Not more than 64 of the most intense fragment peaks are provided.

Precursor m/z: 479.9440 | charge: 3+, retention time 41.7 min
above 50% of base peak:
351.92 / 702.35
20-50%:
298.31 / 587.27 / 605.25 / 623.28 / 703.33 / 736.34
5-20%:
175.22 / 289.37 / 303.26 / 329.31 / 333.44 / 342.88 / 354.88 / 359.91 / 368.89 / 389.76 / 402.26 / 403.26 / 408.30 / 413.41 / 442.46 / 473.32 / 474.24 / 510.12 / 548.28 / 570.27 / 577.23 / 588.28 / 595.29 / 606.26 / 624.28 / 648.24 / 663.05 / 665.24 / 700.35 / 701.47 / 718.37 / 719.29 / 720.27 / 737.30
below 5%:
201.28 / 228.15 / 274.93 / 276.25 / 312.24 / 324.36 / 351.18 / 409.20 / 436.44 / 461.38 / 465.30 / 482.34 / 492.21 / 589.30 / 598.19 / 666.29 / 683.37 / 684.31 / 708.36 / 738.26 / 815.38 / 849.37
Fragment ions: y4 548.28 | y5 605.25 | y6 702.35 | y6++ 351.92 | y12+++ 442.46 | b5 510.12 | b6 623.28 | b6++ 312.24 | b7 736.34 | b7++ 368.89 | y5-H2O 587.27 | b5-H2O 492.21 | b7-H2O 718.37 | y5++ or b6-H2O++ 303.26 | y5 13C 606.26 | b6 13C 624.28 | y6 13C 703.33 | b7 13C 737.30
Leading candidate: LSAHTILPGSK(cam)TR
P(correct): 75%
Not ruled out: other - 25%
Precursor neutral mass: 1436.810 Da

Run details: The proteins had been digested by trypsin. The experiment used HCD for fragmentation. The fragment scans are low resolution (about ±0.5 m/z).